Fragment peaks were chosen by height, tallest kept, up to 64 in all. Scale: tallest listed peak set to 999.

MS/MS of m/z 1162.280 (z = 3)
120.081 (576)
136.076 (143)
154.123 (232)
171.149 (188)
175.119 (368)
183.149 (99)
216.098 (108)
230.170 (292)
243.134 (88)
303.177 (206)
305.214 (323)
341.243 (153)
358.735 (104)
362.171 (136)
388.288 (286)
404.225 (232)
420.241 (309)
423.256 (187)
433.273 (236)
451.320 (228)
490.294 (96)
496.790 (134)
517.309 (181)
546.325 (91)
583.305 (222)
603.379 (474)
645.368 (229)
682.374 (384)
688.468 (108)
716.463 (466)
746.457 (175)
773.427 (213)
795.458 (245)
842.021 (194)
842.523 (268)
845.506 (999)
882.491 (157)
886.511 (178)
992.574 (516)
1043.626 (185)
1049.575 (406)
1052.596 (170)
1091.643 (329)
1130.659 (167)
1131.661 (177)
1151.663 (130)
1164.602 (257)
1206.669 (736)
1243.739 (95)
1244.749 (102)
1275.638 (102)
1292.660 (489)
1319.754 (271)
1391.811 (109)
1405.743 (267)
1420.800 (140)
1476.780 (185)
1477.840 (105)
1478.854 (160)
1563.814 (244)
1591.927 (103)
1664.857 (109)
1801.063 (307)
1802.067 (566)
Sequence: (+304.21)-QGLLEFVDITATNNTSAIQDYLQQLTGAR [99%]
PTMs: a TMTpro tag on the N-terminus; Explained intensity: 60%; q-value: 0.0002; Precursor neutral mass: 3483.818 Da; Residues the ladder does not order: A11-N14, G27-A28
Ion assignments: 175.119 = y1 | 303.177 = y3 | 404.225 = y4 | 517.309 = y5 | 645.368 = y6 | 773.427 = y7 | 886.511 = y8 | 1049.575 = y9 | 1164.602 = y10 | 1292.660 = y11 | 1405.743 = y12 | 1476.780 = y13 | 1563.814 = y14 | 1664.857 = y15 | 433.273 = b1 | 490.294 = b2 | 603.379 = b3 | 716.463 = b4 | 845.506 = b5 | 992.574 = b6 | 1091.643 = b7 | 1206.669 = b8 | 1319.754 = b9 | 1420.800 = b10 | 1275.638 = y11-NH3 | 688.468 = a4 | 216.098 = TN internal | 243.134 = LE internal | 362.171 = FVD internal | 120.081 = imm. F | 136.076 = imm. Y | 305.214 = tag ion

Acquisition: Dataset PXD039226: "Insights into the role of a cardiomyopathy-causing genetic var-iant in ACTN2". Derived from Mus musculus. Sample conditions: strain: C57BL/6J; material: embryonic heart ventricle; time: embryonic day 15.5; multiplexed genotypes: wild type and homozygous Actn2 p.Met228Thr (6 each). Digestion was done with trypsin. The mass spectrometer used for acquisition was Q Exactive HF.